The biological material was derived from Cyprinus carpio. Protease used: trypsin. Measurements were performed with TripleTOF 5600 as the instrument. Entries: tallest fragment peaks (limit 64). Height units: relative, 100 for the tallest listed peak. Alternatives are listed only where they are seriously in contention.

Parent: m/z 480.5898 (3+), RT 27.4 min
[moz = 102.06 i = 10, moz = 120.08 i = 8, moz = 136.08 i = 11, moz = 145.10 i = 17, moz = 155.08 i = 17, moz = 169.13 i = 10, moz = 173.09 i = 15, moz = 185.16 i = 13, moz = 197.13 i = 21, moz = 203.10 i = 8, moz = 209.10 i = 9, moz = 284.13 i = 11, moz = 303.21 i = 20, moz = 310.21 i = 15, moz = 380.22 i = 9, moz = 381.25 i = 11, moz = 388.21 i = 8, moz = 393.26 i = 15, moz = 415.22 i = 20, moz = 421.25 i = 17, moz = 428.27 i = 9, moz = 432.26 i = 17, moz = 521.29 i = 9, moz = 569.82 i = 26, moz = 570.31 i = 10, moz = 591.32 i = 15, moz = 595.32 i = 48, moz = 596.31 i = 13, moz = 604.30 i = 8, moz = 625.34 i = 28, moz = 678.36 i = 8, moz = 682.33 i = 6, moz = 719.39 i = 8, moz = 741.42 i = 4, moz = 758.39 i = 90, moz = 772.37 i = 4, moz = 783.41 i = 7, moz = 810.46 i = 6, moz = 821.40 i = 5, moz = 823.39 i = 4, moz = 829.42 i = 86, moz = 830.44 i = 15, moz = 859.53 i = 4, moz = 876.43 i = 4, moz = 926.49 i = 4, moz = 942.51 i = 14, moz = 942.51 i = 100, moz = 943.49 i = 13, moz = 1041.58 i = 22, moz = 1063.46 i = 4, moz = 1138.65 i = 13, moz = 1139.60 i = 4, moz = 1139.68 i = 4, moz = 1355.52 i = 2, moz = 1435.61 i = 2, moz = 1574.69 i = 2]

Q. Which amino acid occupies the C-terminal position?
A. Arginine, symbol R.

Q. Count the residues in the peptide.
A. 12 amino acid residues.

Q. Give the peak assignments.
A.
303.21 → y2
432.26 → y3
595.32 → y4
758.39 → y5
829.42 → y6
415.22 → y6^2
942.51 → y7
1041.58 → y8
521.29 → y8^2
1138.65 → y9
569.82 → y9^2
173.09 → b2
625.34 → y10-18^2
155.08 → b2-18
284.13 → b3-18
145.10 → a2
310.21 → PVI internal
381.25 → PVIA internal
136.08 → Imm-Y

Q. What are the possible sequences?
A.
1) ATEPVIAYYEKR: 0.99

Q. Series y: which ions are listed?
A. y2, y3, y4, y5, y6, y7, y8 and y9.

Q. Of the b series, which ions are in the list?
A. b2.